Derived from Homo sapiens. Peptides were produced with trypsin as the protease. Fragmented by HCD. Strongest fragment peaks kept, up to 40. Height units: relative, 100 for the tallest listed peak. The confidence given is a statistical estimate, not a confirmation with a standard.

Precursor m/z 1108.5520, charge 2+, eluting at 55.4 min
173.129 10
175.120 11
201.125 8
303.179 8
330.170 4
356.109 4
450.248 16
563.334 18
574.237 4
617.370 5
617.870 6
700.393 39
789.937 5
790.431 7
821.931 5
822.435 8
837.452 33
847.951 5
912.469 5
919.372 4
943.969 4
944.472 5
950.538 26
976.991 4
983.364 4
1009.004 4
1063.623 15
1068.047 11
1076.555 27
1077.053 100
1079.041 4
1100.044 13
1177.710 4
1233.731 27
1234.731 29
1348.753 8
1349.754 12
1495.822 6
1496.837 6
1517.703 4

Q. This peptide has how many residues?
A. The peptide is 18 residues long.

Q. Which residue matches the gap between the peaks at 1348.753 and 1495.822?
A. Subtraction gives 147.069, which matches the residue mass of phenylalanine (F) (147.068).

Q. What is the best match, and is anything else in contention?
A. SLEEDM(+15.99)FDGLILHHLFQR
Est. probability: 99%
Alternative assignments: none found

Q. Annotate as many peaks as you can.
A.
a2	173.129
y1	175.120
b2	201.125
y2	303.179
b3	330.170
y3	450.248
y4	563.334
b5	574.237
y10²⁺	617.370
y10²⁺ isotope	617.870
y5	700.393
y13-CH4SO²⁺	789.937
y13²⁺	821.931
y13²⁺ isotope	822.435
y6	837.452
b8-CH4SO	919.372
y15²⁺	943.969
y15²⁺ isotope	944.472
y7	950.538
b8	983.364
y8	1063.623
precursor-CH4SO²⁺	1076.555
precursor-NH3²⁺	1100.044
y10	1233.731
y10 isotope	1234.731
y11	1348.753
y11 isotope	1349.754
y12	1495.822
y12 isotope	1496.837